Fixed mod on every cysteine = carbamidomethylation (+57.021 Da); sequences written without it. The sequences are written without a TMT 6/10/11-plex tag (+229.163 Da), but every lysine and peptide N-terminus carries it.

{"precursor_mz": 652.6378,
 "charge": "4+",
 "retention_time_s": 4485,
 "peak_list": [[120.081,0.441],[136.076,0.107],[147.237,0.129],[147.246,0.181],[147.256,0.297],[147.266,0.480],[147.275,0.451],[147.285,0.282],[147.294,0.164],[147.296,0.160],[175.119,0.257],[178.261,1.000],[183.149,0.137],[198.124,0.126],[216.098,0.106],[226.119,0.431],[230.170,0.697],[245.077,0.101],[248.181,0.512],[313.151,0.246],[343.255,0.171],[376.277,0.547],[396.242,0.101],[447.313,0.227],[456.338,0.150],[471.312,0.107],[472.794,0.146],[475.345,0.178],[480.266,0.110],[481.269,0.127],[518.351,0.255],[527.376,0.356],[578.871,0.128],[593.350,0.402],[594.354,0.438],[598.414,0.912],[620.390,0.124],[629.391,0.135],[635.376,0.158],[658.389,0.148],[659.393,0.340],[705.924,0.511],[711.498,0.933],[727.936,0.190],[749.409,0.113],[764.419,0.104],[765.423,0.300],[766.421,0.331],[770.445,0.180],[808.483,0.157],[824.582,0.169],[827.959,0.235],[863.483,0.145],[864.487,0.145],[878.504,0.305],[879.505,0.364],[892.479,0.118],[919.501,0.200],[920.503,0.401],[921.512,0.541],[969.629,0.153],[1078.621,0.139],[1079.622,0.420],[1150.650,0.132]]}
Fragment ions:
| m/z | ion |
|---|---|
| 376.277 | y1 +K |
| 447.313 | y2 +A |
| 518.351 | y3 +A |
| 969.629 | y7 |
| 705.924 | y12^2+ |
| 770.445 | y13^2+ +E |
| 827.959 | y14^2+ +D |
| 892.479 | y15^2+ +E |
| 343.255 | b1 +L |
| 456.338 | b2 +L |
| 527.376 | b3 +A |
| 598.414 | b4 +A |
| 711.498 | b5 +L |
| 824.582 | b6 +L |
| 230.170 | cleaved tag |
Proposed sequence: LLAALLEDEGGNGRPLLQAAK (0.99)
PTMs: only the fixed ones
Calculated mass: 2606.5161 Da
Error: +2.3 ppm
Share of listed intensity explained: 31%
Backbone bonds with an ion: 13 of 20

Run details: The sample analysed here came from Cricetulus griseus. Conditions of this sample: tmt channels: CHO-K1-IgG cells, CHL-YN-IgG cells, lung tissue (triplicates); fraction: 24. The sample was digested using trypsin. Instrument: Orbitrap Fusion Lumos (fragmentation by HCD).